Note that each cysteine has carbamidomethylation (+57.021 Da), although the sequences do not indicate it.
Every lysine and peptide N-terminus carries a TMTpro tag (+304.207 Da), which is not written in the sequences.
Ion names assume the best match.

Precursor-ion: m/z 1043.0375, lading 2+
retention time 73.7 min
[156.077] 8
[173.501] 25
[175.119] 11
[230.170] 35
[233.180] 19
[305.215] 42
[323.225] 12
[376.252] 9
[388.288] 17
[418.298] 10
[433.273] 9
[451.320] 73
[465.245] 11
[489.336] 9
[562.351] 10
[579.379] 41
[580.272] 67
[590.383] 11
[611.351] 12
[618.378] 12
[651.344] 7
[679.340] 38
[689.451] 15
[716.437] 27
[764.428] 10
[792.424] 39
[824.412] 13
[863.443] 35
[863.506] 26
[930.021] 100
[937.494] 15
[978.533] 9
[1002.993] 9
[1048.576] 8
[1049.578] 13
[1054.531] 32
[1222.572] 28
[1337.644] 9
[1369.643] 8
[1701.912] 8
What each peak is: y1 +K = 451.320; y2 +Q = 579.379; y3 +H = 716.437; y4 +F = 863.506; y5 +D = 978.533; b1 +C = 465.245; b2 +D = 580.272; b3 +V = 679.340; b4 +L = 792.424; b7 +WED = 1222.572; b8 +F = 1369.643; y2-NH3 = 562.351; a3 = 651.344; a4 = 764.428; cleaved tag = 305.215
Sequence: CDVLWEDFHQK - 0.99
Formula: C82[13C]14H143N19[15N]4O26S
Calculated monoisotopic mass: 2084.0646 Da
Matched intensity: 49%
Bond coverage: 9 of 10
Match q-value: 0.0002
Neutral mass: 2084.060 Da
Order not shown by the fragments: W5-E6

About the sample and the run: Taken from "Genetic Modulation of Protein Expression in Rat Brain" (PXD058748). The analysed material came from Rattus norvegicus. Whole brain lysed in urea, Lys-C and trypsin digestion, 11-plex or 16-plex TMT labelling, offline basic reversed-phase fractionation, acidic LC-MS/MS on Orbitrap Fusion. Recorded for this sample: material: whole brain. Protease for the digest: trypsin. How were the spectra acquired? On Orbitrap Fusion, using HCD.